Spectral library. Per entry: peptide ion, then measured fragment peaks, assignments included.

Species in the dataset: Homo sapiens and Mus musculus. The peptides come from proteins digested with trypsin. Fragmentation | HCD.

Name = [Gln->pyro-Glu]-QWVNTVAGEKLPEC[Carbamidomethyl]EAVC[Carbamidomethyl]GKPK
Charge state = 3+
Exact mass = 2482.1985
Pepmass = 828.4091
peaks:
129.10 20.08 <y1-H2O>
130.07 4.52
145.10 5.17
159.09 26.27 <W immonium>
173.09 7.29
175.12 4.94
200.14 6.85
214.12 7.15
216.10 6.42
216.11 6.24
230.11 7.65
244.11 13.85
244.17 13.94 <y2>
289.16 6.59
297.16 7.10 <VNT-H2O internal>
298.12 5.46 <b2>
301.13 9.55
303.41 6.63
315.17 5.40 <VNT internal>
358.15 17.97
369.19 5.99 <a3>
386.20 5.40 <NTVA internal>
388.20 12.13
397.19 8.51 <b3>
416.20 6.77
440.21 6.63
452.23 6.85
457.24 4.89
471.24 6.81
485.21 9.34
495.20 4.44
499.29 11.00
507.23 9.17
512.22 10.75
513.21 14.33
530.24 16.27
589.31 6.72 <y5>
594.27 24.91 <b5-H2O>
598.30 7.96
608.29 5.17
612.28 11.94 <b5>
615.32 7.48
625.31 9.17
626.30 13.11
637.80 6.22 <y11^2+>
643.32 22.25
688.38 5.06 <y6>
693.34 6.62 <b6-H2O>
759.42 4.60 <y7>
851.42 6.49 <y15^2+>
852.41 5.65
885.46 22.78
886.93 13.61 <y16^2+>
888.45 7.71 <y8>
936.47 6.24 <y17^2+>
936.97 8.76 <y17^2+ 13C>
949.46 82.71
1013.45 100.00
1062.53 7.95
1126.54 8.84
1176.58 8.97
1177.57 4.82
1240.58 7.93
1274.58 21.23 <y11>
END
Confidence: 99%

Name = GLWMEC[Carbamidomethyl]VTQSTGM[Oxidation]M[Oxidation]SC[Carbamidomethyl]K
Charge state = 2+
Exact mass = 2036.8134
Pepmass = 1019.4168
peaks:
126.06 10.74
129.10 9.67 <y1-H2O>
130.09 7.85 <y1-NH3>
136.08 19.09
138.06 14.00
147.11 8.32 <y1>
159.08 5.74 <TG internal>
159.09 100.00 <W immonium>
168.07 7.26
171.11 5.58 <b2>
175.12 10.57
186.08 5.61
187.09 10.33
204.09 16.44
216.70 14.55
216.72 29.64
218.10 8.97
230.08 8.76
233.09 5.81 <ME-CO internal>
251.11 6.83
256.13 7.37
261.09 7.72 <ME internal>
290.13 6.86
299.14 9.92
303.43 7.42
307.14 7.44 <y2>
318.12 8.98
357.19 49.05 <b3>
387.17 8.88
393.14 7.99
394.17 9.34 <y3>
405.18 20.90
421.12 7.10 <MEC[Carbamidomethyl] internal>
447.17 13.56 <WME internal>
461.20 5.73
488.23 6.36 <b4>
541.21 5.67 <y4>
556.20 6.02
617.28 9.69 <b5>
624.26 9.94
641.29 8.51
669.29 6.86
681.27 11.47 <y6-CH4SO>
745.27 14.79 <y6>
777.30 8.59 <b6>
782.32 8.28 <y7-CH4SO>
846.32 11.29 <y7>
869.35 14.00 <y8-CH4SO>
933.35 31.13 <y8>
980.38 6.96
997.41 8.15 <y9-CH4SO>
1041.47 12.50
1044.37 6.27 <y9-NH3>
1061.41 11.13 <y9>
1098.45 29.27 <y10-CH4SO>
1162.46 29.15 <y10>
1197.52 5.97 <y11-CH4SO>
1261.52 8.91 <y11>
1357.55 12.44 <y12-CH4SO>
1368.62 39.70
1421.54 9.71 <y12>
1422.56 10.38
1486.59 11.87 <y13-CH4SO>
1550.59 7.31 <y13>
END
Confidence: 99%

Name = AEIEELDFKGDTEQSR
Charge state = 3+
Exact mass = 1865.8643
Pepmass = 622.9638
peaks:
101.07 11.16 <Q immonium>
102.06 39.15 <E immonium>
120.08 34.87 <F immonium>
129.10 59.46
130.09 12.06
136.08 49.94
143.12 13.42
147.11 27.42
155.08 24.76
157.10 13.25
157.13 13.10
171.11 13.58
171.15 21.30
173.09 100.00 <a2>
173.13 18.15
175.12 27.61 <y1>
183.11 12.78
183.15 15.50
185.09 19.64
185.13 10.72
185.16 26.80
187.11 11.12
197.13 16.74
201.09 97.15 <b2>
201.12 35.95
211.14 16.77
213.16 16.30
215.14 37.72
216.85 14.18
216.88 15.06
227.10 18.16
229.12 25.19
235.14 12.40
243.13 37.18
259.09 15.13
276.17 14.49
372.18 18.12 <EIE internal>
390.21 13.16 <y3>
453.75 11.85
490.75 12.34
503.29 11.04
508.77 66.90
534.26 19.05 <y9^2+>
591.78 10.55 <y10^2+>
618.31 12.60
620.30 23.58 <y5>
648.32 22.47 <y11^2+>
703.84 10.55 <y12-H2O^2+>
712.83 25.06 <y12^2+>
731.39 14.45
758.41 15.52
768.35 15.01 <y13-H2O^2+>
777.36 36.27 <y13^2+>
792.35 66.52 <y7>
813.38 15.08
832.44 21.28
833.91 33.58 <y14^2+>
906.49 26.99
919.48 27.61
920.45 37.37 <y8>
1016.52 30.03
1048.55 19.37
1067.51 18.96 <y9>
1182.54 14.31 <y10>
END
Confidence: 99%